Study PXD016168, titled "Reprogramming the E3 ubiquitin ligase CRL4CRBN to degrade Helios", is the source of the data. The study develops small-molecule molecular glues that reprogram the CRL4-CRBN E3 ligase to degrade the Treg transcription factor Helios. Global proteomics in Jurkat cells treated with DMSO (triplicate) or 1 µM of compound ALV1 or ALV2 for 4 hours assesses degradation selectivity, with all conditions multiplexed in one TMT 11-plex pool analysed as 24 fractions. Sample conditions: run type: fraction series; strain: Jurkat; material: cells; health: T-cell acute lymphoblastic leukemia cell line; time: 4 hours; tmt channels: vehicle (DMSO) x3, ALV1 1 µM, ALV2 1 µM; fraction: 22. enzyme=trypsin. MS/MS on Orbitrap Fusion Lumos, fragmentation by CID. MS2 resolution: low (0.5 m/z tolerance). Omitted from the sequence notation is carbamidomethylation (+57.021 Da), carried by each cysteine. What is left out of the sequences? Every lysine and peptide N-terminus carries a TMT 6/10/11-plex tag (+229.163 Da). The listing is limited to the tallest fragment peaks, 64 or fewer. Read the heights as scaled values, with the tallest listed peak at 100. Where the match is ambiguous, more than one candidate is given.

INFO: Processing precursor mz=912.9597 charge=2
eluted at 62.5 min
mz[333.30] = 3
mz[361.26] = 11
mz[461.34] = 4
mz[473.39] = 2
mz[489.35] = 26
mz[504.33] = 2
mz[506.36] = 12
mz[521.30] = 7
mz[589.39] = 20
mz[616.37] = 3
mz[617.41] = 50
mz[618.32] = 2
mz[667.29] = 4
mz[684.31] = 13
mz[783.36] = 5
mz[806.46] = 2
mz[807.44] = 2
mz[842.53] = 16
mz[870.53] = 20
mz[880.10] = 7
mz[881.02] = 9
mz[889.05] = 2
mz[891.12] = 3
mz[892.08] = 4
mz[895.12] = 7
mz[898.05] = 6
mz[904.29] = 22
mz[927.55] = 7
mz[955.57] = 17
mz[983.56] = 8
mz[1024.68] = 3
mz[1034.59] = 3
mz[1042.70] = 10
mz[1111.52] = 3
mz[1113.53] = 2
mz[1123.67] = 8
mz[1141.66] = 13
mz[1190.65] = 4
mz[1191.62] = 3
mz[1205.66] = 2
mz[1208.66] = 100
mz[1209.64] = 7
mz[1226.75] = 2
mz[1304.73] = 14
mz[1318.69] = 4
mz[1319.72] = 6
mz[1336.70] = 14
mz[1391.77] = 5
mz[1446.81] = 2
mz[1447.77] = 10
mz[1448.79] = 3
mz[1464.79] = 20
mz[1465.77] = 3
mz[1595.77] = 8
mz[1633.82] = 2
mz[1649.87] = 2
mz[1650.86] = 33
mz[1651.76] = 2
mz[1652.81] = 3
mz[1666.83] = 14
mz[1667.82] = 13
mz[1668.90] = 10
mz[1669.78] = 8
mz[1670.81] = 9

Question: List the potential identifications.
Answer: MQQPQISVYSGSDR
Confidence: secure
Close rivals: none close

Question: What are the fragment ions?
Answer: 333.30 [a1]; 361.26 [b1]; 461.34 [a2]; 489.35 [b2]; 504.33 [y5-NH3]; 521.30 [y5]; 589.39 [a3]; 617.41 [b3]; 618.32 [b3 M+1]; 667.29 [y6-NH3]; 684.31 [y6]; 783.36 [y7]; 842.53 [b5]; 870.53 [y8]; 904.29 [prec-H2O++]; 927.55 [a6]; 955.57 [b6]; 983.56 [y9]; 1024.68 [b7-H2O]; 1042.70 [b7]; 1111.52 [y10]; 1123.67 [b8-H2O]; 1141.66 [b8]; 1190.65 [y11-H2O]; 1208.66 [y11]; 1209.64 [y11 M+1]; 1304.73 [b9]; 1318.69 [y12-H2O]; 1319.72 [y12-NH3]; 1336.70 [y12]; 1391.77 [b10]; 1446.81 [y13-H2O]; 1447.77 [y13-NH3]; 1448.79 [b11]; 1464.79 [y13]; 1465.77 [y13 M+1]; 1633.82 [b13-NH3]; 1650.86 [b13]; 1651.76 [b13 M+1]

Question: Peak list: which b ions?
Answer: b1, b2, b3, b5, b6, b7, b8, b9, b10, b11 and b13.

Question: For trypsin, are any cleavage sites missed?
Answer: Count: 0.